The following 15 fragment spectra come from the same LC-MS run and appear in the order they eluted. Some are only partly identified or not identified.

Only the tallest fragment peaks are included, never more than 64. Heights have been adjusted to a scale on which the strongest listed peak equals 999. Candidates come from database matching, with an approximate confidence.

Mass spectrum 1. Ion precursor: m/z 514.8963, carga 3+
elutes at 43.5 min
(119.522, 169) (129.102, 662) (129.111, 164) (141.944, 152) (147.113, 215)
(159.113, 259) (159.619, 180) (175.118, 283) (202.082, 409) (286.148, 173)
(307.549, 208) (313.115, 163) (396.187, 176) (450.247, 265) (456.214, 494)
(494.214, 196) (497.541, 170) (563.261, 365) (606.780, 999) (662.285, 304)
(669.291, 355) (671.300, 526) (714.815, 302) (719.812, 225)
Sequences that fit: {"NSESVDNKSM[Dioxidation]GSQK": "80%"}
Interpreted peaks: y1-18 (129.102); y1 (147.113); b2 (202.082); b3-18 (313.115); y8^2+ (456.214); y10^2+ (563.261); y11^2+ (606.780); y12-18^2+ (662.285); y6 (669.291); y12^2+ (671.300); y13^2+ (714.815)

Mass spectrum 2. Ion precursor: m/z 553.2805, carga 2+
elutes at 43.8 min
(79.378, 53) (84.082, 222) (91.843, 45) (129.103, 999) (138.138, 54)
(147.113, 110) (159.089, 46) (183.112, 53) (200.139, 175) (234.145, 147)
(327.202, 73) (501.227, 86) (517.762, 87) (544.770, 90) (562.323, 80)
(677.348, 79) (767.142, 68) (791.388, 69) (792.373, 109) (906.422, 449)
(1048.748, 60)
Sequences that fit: {"AKNN[Deamidated]DQSLSK": "65%", "AKN[Deamidated]NDQSLSK": "35%"}
The site of the modification is ambiguous.
Interpreted peaks under the best match: imm(K-17) (84.082); y1-18 (129.103); y1 (147.113); b2-17 (183.112); b2 (200.139); y2 (234.145); y9^2+ (517.762); p-17^2+ (544.770); y5 (562.323); y6 (677.348); y7 (792.373); y8 (906.422)

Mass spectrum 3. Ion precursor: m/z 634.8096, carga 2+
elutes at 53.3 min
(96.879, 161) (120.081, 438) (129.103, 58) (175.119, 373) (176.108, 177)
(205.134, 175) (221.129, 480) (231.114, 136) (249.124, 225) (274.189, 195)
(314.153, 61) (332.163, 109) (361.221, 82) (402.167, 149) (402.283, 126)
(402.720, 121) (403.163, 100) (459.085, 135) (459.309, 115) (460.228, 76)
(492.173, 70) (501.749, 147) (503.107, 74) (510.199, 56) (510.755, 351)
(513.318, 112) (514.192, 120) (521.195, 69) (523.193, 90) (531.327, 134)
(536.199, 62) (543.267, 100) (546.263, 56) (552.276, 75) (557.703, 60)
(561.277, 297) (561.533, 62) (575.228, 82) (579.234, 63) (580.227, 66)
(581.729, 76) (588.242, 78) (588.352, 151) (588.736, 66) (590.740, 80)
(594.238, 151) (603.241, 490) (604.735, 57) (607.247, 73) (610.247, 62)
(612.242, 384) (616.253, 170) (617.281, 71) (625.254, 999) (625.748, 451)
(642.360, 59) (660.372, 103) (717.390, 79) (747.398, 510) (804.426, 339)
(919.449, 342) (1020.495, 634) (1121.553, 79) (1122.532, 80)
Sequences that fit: {"FTTD[Carbamidomethyl]SEEKVR": "60%", "FTTDSE[Carbamidomethyl]EKVR": "10%"}
The site of the modification is ambiguous.
Interpreted peaks under the best match: imm(F) (120.081); y1 (175.119); a2 (221.129); b2-18 (231.114); b2 (249.124); y2 (274.189); b3-18 (332.163); y3 (402.283); y7^2+ (460.228); y8-18^2+ (501.749); y8^2+ (510.755); y4-18 (513.318); y4 (531.327); y9-18^2+ (552.276); y9^2+ (561.277); y5-18 (642.360); y5 (660.372); y6 (747.398); y7 (919.449); y8 (1020.495); y9 (1121.553)

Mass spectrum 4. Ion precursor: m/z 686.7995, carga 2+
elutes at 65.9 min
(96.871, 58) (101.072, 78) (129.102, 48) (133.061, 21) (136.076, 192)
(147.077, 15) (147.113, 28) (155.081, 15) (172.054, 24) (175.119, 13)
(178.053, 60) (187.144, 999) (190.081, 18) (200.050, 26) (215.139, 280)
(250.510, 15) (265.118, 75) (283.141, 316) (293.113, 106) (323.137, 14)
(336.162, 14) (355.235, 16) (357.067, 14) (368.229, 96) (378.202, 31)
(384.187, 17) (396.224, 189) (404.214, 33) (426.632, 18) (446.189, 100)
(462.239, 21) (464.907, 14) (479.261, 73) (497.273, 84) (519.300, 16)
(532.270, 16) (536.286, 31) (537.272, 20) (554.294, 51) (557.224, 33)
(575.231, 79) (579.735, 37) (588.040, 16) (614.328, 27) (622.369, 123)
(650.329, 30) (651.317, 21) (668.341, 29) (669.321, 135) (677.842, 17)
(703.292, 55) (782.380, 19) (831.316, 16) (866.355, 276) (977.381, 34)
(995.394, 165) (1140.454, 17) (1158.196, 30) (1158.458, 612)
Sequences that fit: {"TIYEYQESN[Ammonia-loss]DK": "70%"}
Interpreted peaks: imm(Q) (101.072); y1-18 (129.102); imm(Y) (136.076); y1 (147.113); a2 (187.144); b2 (215.139); internal-YE-28 (265.118); internal-YE (293.113); b3 (378.202); y4 (446.189); y5-18 (557.224); y5 (575.231); y9^2+ (579.735); y6 (703.292); y7 (866.355); y8-18 (977.381); y8 (995.394); y9-18 (1140.454); y9 (1158.458)

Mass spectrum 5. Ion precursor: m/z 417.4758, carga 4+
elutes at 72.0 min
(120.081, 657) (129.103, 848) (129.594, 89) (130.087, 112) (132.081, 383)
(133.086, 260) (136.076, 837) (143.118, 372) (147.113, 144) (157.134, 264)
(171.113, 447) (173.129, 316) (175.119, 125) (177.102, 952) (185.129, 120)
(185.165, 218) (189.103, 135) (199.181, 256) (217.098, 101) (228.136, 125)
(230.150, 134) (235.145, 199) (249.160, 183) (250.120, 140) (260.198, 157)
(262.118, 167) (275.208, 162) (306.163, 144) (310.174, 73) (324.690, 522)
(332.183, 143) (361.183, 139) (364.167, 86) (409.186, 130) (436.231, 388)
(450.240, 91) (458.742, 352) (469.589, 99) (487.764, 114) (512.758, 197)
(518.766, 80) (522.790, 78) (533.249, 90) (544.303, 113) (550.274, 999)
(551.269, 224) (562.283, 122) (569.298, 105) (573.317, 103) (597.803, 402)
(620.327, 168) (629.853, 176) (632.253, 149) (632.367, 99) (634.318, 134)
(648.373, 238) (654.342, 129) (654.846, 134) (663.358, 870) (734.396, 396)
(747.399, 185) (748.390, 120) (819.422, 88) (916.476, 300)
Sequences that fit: {"[Carbamidomethyl]-FGFITKPAETQDKK": "70%"}
Interpreted peaks: imm(F) (120.081); y1-18 (129.103); y2-17^2+ (129.594); y1-17 (130.087); y1 (147.113); a1 (177.102); b2 (262.118); y2 (275.208); y8^3+ (306.163); y5^2+ (310.174); b3 (409.186); y8^2+ (458.742); y9^2+ (522.790); y10^2+ (573.317); y11^2+ (629.853); b6-17 (734.396); y6 (748.390); y7 (819.422); y8 (916.476)

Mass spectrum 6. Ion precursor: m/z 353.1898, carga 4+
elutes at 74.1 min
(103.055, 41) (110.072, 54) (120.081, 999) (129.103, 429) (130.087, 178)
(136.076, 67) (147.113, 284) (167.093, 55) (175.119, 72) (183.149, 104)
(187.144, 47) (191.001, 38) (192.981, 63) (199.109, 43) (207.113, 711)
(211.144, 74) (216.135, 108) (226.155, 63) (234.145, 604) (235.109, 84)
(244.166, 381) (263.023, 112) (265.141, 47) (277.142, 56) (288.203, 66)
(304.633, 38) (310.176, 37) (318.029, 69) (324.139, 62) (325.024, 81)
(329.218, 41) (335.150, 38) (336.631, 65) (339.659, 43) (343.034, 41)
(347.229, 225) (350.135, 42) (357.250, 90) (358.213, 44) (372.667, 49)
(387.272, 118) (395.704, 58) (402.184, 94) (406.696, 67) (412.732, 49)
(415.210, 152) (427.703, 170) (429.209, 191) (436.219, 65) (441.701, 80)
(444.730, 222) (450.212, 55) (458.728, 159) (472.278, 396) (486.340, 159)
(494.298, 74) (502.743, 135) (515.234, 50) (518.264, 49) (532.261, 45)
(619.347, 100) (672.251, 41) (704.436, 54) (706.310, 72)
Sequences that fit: {"[Carbamidomethyl]-NM[Oxidation]HLHPLFLSK": "30%", "NM[Oxidation]HLH[Carbamidomethyl]PLFLSK": "20%", "NM[Oxidation]H[Carbamidomethyl]LHPLFLSK": "20%"}
The site of the modification is ambiguous.
Interpreted peaks under the best match: imm(H) (110.072); imm(F) (120.081); y1-18 (129.103); y1-17 (130.087); y1 (147.113); y2-18 (216.135); y2 (234.145); y3-18 (329.218); y3 (347.229); internal-PLF (358.213); b6^2+ (402.184); b7-17^2+ (450.212); b7^2+ (458.728); y4 (494.298); b8^2+ (532.261); y6 (704.436); b5 (706.310)

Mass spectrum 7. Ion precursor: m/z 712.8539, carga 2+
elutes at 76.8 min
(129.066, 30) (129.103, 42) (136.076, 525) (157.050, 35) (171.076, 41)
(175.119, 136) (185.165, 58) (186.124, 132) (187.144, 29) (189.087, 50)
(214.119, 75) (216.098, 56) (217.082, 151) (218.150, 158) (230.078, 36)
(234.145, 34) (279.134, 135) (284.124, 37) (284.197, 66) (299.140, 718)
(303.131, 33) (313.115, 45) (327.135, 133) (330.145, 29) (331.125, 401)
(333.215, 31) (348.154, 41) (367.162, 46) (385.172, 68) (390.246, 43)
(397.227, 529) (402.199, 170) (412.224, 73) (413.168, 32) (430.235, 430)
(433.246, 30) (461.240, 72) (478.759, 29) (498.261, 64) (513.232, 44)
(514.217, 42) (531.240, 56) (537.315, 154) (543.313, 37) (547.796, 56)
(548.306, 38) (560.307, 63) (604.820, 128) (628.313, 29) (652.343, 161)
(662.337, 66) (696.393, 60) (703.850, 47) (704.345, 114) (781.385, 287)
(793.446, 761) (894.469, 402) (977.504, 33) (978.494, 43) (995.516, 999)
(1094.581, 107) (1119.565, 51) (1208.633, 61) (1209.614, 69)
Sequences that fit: {"TN[Deamidated]NVTLEDFSKR": "99%"}
Modified residues: deamidation on N2 | Molecular formula: C60H97N17O23 | Order not fixed by the main ion series: S10-K11
Interpreted peaks: y1 (175.119); internal-NV-28 (186.124); a2 (189.087); internal-NV (214.119); b2 (217.082); internal-N[Deamidated]N (230.078); a3 (303.131); b3-18 (313.115); b3 (331.125); y3 (390.246); b4-17 (413.168); y8^2+ (498.261); b5-18 (513.232); b5-17 (514.217); b5 (531.240); y4 (537.315); y9^2+ (547.796); y10^2+ (604.820); y5 (652.343); y11^2+ (662.337); p-18^2+ (703.850); p-17^2+ (704.345); y6 (781.385); y7 (894.469); y8-18 (977.504); y8-17 (978.494); y8 (995.516); y9 (1094.581); y10 (1208.633)

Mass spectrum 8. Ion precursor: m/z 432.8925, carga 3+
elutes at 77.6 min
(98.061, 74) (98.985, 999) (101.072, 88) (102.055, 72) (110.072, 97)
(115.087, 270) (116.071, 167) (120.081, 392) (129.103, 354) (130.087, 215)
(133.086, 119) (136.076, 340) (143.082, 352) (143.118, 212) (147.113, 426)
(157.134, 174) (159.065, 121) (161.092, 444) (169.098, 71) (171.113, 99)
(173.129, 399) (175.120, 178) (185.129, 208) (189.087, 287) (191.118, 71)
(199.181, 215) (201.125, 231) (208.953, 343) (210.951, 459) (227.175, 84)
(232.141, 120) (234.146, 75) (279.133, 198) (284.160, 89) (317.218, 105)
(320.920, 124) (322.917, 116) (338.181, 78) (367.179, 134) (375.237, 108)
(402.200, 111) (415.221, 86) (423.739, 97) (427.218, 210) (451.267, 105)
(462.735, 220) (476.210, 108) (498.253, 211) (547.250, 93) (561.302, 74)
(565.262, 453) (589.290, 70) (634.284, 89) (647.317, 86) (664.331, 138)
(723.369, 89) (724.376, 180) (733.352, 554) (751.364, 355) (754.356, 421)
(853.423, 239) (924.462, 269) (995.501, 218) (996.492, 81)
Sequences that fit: {"TSIAAVED[Dehydrated]HIMK": "70%", "TSIAAVE[Dehydrated]DHIMK": "15%"}
The site of the modification is ambiguous.
Interpreted peaks under the best match: imm(E) (102.055); imm(H) (110.072); y1-18 (129.103); y1-17 (130.087); y1 (147.113); a2 (161.092); b2 (189.087); b3-18 (284.160); y7^2+ (427.218); y8^2+ (462.735); y9^2+ (498.253); b8-18 (751.364); y6 (754.356); y7 (853.423); y8 (924.462); y9 (995.501)

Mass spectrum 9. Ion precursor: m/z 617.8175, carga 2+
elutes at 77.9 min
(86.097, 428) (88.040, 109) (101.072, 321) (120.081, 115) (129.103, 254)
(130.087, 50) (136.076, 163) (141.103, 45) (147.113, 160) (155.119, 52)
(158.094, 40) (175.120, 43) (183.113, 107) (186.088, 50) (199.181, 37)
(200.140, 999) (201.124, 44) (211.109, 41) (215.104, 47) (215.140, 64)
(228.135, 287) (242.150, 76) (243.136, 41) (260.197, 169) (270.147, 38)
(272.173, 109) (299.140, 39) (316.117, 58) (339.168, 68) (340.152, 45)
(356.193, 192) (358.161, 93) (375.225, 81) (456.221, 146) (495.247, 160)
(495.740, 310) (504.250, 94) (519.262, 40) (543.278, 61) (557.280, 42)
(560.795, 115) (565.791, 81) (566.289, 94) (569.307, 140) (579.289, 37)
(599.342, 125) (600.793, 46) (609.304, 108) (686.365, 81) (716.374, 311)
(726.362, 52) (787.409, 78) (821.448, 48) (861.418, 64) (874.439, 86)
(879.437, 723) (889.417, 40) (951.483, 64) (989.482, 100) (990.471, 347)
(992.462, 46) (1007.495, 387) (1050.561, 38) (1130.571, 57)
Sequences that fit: {"NLQYFIH[Carbamidomethyl]DK": "45%", "NLQYFIHD[Carbamidomethyl]K": "25%"}
The site of the modification is ambiguous.
Interpreted peaks under the best match: imm(L/I) (86.097); imm(D) (88.040); imm(Q) (101.072); imm(F) (120.081); y1-18 (129.103); y1-17 (130.087); imm(Y) (136.076); y1 (147.113); a2 (200.140); b2-17 (211.109); b2 (228.135); internal-LQ (242.150); b3-17 (339.168); b3 (356.193); y3 (456.221); y7-18^2+ (495.247); y7-17^2+ (495.740); y7^2+ (504.250); b4 (519.262); y8^2+ (560.795); y4 (569.307); p-17^2+ (609.304); y5 (716.374); y6 (879.437); y7-18 (989.482); y7-17 (990.471); y7 (1007.495)

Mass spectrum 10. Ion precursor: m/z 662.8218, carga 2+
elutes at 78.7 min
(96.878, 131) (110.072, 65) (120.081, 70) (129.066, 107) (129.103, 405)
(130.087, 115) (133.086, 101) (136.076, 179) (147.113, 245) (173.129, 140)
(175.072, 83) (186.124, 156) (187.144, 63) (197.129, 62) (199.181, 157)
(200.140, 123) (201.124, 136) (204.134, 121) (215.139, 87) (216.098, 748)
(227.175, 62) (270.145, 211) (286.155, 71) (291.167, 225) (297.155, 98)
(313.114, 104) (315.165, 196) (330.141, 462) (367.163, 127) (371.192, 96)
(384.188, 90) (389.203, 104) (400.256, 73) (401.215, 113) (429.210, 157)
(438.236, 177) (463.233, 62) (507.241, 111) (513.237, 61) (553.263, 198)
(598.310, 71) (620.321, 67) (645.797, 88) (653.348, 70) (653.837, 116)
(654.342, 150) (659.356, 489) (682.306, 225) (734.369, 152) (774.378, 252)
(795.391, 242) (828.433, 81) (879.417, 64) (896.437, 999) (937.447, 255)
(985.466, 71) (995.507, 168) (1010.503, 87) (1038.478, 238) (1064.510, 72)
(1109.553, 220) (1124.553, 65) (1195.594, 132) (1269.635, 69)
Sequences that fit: no confident match

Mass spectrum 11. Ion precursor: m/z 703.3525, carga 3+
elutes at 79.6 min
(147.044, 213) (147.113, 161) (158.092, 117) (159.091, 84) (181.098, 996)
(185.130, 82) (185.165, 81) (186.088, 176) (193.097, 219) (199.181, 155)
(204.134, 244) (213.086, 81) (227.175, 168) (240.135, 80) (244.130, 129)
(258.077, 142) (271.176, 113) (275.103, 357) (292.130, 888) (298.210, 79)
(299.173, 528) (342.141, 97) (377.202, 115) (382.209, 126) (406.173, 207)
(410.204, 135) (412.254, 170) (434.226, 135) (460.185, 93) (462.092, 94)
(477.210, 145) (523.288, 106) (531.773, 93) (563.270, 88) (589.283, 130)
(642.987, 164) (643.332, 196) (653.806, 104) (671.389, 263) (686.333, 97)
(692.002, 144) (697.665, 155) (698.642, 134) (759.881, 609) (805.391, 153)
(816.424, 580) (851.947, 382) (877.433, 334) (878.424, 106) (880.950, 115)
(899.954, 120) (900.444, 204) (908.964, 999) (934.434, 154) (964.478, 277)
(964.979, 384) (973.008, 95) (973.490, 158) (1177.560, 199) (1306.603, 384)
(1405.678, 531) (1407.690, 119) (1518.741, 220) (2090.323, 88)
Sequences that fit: {"YQNAIIVEDKEELETE[Carbamidomethyl]K": "35%", "YQNAIIVEDKEELETEK[Carbamidomethyl]": "25%", "YQNAIIVEDKEELE[Carbamidomethyl]TEK": "10%"}
The site of the modification is ambiguous.
Interpreted peaks under the best match: y1 (147.113); internal-NA-28 (158.092); internal-AI (185.130); internal-NA (186.088); internal-II-28 (199.181); internal-II (227.175); internal-DK (244.130); b2-17 (275.103); b2 (292.130); internal-NAI (299.173); b3 (406.173); internal-NAII (412.254); y3 (434.226); b4-17 (460.185); b4 (477.210); y8^2+ (531.773); y4 (563.270); y9^2+ (589.283); b11-18^2+ (643.332); y10^2+ (653.806); y12^2+ (759.881); y6 (805.391); y13^2+ (816.424); y14^2+ (851.947); y15-18^2+ (899.954); y15-17^2+ (900.444); y15^2+ (908.964); y7 (934.434); y16-17^2+ (964.478); y16-17^2+ 13C (964.979); y9 (1177.560); y10 (1306.603); y11 (1405.678)

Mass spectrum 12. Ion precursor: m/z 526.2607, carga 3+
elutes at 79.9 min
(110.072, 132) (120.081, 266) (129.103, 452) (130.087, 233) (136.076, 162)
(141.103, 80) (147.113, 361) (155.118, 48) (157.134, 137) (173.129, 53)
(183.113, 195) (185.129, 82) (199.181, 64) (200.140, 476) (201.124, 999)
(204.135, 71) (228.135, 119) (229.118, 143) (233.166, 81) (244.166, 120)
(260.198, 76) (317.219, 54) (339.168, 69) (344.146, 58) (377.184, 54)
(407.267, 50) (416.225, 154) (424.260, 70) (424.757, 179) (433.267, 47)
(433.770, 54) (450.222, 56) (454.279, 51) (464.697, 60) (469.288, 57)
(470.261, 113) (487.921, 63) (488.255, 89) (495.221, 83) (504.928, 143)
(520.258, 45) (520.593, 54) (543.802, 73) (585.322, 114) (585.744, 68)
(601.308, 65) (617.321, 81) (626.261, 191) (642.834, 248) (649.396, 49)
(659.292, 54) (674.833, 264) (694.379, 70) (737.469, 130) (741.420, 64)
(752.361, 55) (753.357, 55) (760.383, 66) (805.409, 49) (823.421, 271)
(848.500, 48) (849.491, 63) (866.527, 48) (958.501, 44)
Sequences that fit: {"DLDM[Oxidation]KDH[Carbamidomethyl]LEFLK": "45%", "DLDM[Oxidation]KD[Carbamidomethyl]HLEFLK": "25%"}
The site of the modification is ambiguous.
Interpreted peaks under the best match: imm(H) (110.072); imm(F) (120.081); y1-18 (129.103); y1-17 (130.087); y1 (147.113); a2 (201.124); y3^2+ (204.135); b2 (229.118); y2 (260.198); b3 (344.146); y3 (407.267); y10^3+ (450.222); b7^2+ (464.697); y11^3+ (487.921); y11^3+ 13C (488.255); p-64^3+ (504.928); p-18^3+ (520.258); p-18^3+ 13C (520.593); y8^2+ (543.802); y9-64^2+ (585.322); y9^2+ (617.321); y10-64^2+ (642.834); y5 (649.396); b10^2+ (659.292); y10^2+ (674.833); y7 (958.501)

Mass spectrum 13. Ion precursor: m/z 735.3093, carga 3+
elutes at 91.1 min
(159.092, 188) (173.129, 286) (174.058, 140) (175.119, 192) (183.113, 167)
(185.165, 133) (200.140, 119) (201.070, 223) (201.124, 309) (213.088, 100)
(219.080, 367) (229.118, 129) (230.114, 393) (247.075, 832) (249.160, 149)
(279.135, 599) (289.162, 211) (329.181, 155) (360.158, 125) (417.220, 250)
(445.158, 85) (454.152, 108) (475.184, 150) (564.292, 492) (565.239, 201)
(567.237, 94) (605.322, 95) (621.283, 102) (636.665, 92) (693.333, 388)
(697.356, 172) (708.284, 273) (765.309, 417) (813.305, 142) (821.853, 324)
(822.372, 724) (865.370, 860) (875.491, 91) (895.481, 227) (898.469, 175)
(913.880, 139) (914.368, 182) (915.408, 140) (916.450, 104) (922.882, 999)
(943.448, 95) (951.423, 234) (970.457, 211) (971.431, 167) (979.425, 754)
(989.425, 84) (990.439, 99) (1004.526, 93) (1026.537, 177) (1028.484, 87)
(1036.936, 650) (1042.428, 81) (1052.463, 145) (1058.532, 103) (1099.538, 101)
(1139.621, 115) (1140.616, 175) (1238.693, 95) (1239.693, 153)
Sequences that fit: {"MDLDSINPDETEEEFQNR, carrying a sodium ion in place of a proton (+21.982 Da) at an undetermined site": "90%"}
Interpreted peaks: internal-SI-28 (173.129); y1 (175.119); internal-SI-18 (183.113); internal-SI (201.124); internal-PD (213.088); a2 (219.080); internal-DL (229.118); b2 (247.075); y2 (289.162); b3 (360.158); y3 (417.220); b4 (475.184); y4 (564.292); y5 (693.333); y11^2+ (708.284); y12^2+ (765.309); y13^2+ (821.853); y6 (822.372); y14^2+ (865.370); y15-18^2+ (913.880); y15-17^2+ (914.368); y15^2+ (922.882); y7 (951.423); y16^2+ (979.425); y17^2+ (1036.936); y8 (1052.463)

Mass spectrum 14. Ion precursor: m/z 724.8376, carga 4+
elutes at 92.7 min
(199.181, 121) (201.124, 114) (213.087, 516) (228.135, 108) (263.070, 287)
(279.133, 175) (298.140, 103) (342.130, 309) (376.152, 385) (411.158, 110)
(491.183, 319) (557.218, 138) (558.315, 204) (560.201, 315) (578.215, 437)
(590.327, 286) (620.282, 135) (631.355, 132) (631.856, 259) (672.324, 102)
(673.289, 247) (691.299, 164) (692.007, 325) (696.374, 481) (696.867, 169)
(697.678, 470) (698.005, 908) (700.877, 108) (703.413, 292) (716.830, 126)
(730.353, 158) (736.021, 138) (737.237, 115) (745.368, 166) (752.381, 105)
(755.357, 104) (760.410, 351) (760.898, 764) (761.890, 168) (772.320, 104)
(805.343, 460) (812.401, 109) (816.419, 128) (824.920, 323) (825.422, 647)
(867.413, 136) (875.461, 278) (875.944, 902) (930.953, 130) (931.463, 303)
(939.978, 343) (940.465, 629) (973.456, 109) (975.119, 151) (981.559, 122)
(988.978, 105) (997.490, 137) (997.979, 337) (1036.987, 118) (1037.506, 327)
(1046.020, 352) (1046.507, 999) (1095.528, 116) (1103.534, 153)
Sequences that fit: {"M[Oxidation]DLDSINPDETEEEFQN[Deamidated]RVNSIRK": "50%", "M[Oxidation]DLDSINPDETEEEFQNRVN[Deamidated]SIRK": "25%", "M[Oxidation]DLDSINPDETEEEFQ[Deamidated]NRVNSIRK": "20%"}
The site of the modification is ambiguous.
Interpreted peaks under the best match: internal-SI (201.124); internal-PD (213.087); internal-IN (228.135); b2 (263.070); internal-PDE (342.130); b3 (376.152); b4 (491.183); y9^2+ (558.315); b5-18 (560.201); b5 (578.215); y10^2+ (631.856); b6-18 (673.289); b6 (691.299); y11^2+ (696.374); y17^3+ (698.005); y18^3+ (736.021); y12-17^2+ (752.381); y12^2+ (760.898); b7 (805.343); y13-18^2+ (816.419); y13^2+ (825.422); y14^2+ (875.944); y15-18^2+ (931.463); y15^2+ (940.465); y16-18^2+ (988.978); y16^2+ (997.979); y17-18^2+ (1037.506); y17^2+ (1046.507); y18^2+ (1103.534)

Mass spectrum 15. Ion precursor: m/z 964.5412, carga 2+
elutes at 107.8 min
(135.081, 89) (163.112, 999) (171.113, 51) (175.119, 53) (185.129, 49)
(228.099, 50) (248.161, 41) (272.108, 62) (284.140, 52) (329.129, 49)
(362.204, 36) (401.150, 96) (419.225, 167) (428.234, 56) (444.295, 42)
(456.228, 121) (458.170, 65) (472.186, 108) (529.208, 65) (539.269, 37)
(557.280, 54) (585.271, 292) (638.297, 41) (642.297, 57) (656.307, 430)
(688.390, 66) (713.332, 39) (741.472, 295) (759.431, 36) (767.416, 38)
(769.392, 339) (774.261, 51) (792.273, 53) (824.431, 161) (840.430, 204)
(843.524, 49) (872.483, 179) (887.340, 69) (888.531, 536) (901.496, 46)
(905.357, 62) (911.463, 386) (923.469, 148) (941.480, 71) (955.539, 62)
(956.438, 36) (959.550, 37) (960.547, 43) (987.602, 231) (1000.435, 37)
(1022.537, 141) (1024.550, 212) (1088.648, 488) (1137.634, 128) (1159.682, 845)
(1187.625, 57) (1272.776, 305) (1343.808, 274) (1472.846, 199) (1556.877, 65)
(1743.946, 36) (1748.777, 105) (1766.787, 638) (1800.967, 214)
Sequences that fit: {"[Carbamidomethyl]-IGPMEAIATVFPVTGLVR": "55%", "IGPM[Carbamidomethyl]EAIATVFPVTGLVR": "20%"}
The site of the modification is ambiguous.
Interpreted peaks under the best match: b1 (171.113); y1 (175.119); internal-AI (185.129); a4 (428.234); y4 (444.295); b4 (456.228); a5 (557.280); b5 (585.271); b6-18 (638.297); b6 (656.307); y7 (741.472); b7 (769.392); b8 (840.430); y8 (888.531); b9-18 (923.469); b9 (941.480); p-18^2+ (955.539); y9 (987.602); b10-18 (1022.537); y10 (1088.648); y11 (1159.682); b11 (1187.625); y12 (1272.776); y13 (1343.808); y14 (1472.846)

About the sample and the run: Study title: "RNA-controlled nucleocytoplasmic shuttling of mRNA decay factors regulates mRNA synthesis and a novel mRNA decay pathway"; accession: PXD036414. The material is from Saccharomyces cerevisiae. Recorded for this sample: treatment: anti-FLAG pull-down (bait Xrn1-FLAG); extract: SDS-PAGE in-gel tryptic digest. Digestion of the proteins employed trypsin. Mass spectrometer: Q Exactive. Fragmentation method: HCD.